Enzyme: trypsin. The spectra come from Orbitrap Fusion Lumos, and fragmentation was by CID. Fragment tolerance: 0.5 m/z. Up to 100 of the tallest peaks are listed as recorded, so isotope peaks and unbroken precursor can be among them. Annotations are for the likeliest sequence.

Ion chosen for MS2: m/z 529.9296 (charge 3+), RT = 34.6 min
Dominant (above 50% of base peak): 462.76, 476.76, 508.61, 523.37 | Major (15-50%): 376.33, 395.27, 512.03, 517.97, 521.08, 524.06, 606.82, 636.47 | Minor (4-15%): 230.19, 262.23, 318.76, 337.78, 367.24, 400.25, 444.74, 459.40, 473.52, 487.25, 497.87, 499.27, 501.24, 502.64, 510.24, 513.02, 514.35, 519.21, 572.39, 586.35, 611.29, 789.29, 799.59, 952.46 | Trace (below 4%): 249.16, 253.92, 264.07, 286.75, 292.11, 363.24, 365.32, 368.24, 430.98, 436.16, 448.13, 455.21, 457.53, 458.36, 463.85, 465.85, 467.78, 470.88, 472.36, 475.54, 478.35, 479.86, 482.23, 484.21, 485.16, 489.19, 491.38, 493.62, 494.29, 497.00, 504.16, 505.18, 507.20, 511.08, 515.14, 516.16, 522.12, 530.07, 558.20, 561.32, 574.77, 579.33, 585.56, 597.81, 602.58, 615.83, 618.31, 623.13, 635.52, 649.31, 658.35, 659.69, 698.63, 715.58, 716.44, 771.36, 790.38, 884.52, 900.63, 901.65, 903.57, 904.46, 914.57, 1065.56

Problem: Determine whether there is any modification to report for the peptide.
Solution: Modified: yes (a TMT 6/10/11-plex tag on the N-terminus, carbamidomethylation on C2, oxidation on M3, oxidation on M7 and a TMT 6/10/11-plex tag on K8).

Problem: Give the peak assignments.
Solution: 262.23 y2++; 318.76 y3++; 367.24 b1; 368.24 b1 isotope; 376.33 y1; 395.27 b4++; 400.25 y4++; 476.76 b5++; 499.27 a2; 523.37 y2; 524.06 precursor-H2O+++; 606.82 b7++; 611.29 y7++; 636.47 y3; 771.36 b4-H2O; 789.29 b4; 790.38 b4 isotope; 799.59 y4; 952.46 b5; 1065.56 b6

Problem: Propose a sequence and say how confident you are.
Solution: [+229.1629]-HC[+57.0215]M[+15.9949]DYLM[+15.9949]K[+229.1629]
Match probability: 99%
Next best: -

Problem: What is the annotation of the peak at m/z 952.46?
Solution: m/z 952.46 is identified as b5, representing the first 5 residues (HCMDY), charge 1+.

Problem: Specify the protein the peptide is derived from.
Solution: OTU domain-containing protein 5 (OTUD5, Q96G74), residues 246 to 253.

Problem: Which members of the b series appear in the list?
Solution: b1, b4, b5, b6 and b7.